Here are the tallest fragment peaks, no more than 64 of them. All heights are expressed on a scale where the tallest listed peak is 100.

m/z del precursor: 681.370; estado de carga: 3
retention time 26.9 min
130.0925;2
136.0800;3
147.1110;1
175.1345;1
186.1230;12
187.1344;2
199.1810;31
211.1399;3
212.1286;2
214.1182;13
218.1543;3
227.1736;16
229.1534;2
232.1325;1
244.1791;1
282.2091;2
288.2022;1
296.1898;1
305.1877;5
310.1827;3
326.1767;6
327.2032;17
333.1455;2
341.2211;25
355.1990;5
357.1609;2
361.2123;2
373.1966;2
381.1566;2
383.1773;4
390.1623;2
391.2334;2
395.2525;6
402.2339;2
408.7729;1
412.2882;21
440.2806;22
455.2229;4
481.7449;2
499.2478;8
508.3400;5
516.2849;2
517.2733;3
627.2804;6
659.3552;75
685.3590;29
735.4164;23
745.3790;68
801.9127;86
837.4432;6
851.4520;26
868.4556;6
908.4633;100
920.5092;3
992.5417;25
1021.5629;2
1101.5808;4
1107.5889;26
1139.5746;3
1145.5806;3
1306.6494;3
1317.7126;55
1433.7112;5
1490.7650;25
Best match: unknown
Observed mass: 2041.088 Da

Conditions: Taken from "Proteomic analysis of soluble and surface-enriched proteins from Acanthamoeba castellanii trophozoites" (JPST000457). Experimental condition: organism: Acanthamoeba castellanii; material: trophozoite cells; method: SDS-PAGE gel bands, nanoESI LC-MS/MS. Protein cleavage by trypsin.